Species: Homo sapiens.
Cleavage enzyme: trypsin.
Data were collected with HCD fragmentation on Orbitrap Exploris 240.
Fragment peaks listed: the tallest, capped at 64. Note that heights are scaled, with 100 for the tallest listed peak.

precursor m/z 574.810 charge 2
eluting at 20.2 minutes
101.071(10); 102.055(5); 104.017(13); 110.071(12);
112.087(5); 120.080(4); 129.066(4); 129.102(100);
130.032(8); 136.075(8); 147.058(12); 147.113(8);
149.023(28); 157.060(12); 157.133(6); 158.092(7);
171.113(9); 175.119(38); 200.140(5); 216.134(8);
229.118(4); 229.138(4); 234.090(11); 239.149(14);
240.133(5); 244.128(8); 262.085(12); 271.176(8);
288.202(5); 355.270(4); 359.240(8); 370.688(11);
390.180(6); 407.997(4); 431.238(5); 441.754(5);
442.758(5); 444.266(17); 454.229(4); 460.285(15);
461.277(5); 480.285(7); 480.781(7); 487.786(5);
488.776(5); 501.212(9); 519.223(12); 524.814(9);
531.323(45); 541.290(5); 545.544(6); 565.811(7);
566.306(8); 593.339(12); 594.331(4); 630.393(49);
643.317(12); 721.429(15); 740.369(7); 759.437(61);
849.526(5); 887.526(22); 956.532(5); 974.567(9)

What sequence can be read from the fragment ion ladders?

Neutral mass 1147.605 Da (precursor m/z 574.810, 2+).

Take water plus a proton (19.018) as the start and read the y series from the C-terminus:
y1 175.119: +156.101 = R
y2 288.202: +113.083 = L/I
y3 359.240: +71.038 = A
y4 460.285: +101.045 = T
y5 531.323: +71.038 = A
y6 630.393: +99.070 = V
y7 759.437: +129.044 = E
y8 887.526: +128.089 = K
y9 974.567: +87.041 = S
Taking the last y ion from MH+ leaves 174.05 = perhaps S + S

b-ion series, N-terminus onward, starting at 1.007 (a proton):
b2 262.085: +261.078 = a gap that may be C(+57.02) + T, or M(+15.99) + N (this step gives no order)
b3 390.180: +128.095 = K
b4 519.223: +129.043 = E

These singly charged ions give only part of the sequence: <gap 174.05>SKEVATALR. I and L are not distinguished.

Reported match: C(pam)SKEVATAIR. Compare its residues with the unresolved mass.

C(pam) accounts for the 174.05 gap (calc. 174.046).
Whole peptide: calculated 1147.602 Da, measured 1147.605.

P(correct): 0.90
Fragment annotation: 759.437 is y7, 630.393 is y6, 531.323 is y5, 175.119 is y1, 887.526 is y8, 444.266 is y8^2, 460.285 is y4, 147.058 is a1, 262.085 is b2, 519.223 is b4, 234.090 is a2, 501.212 is b4-H2O, 171.113 is VA internal, 974.567 is y9, 216.134 is SK internal, 359.240 is y3, 271.176 is y2-NH3, 244.128 is ATA internal, 158.092 is y1-NH3, 390.180 is b3, 487.786 is y9^2, 112.087 is imm(R-NH3), 288.202 is y2, 102.055 is imm(E), 229.118 is EV internal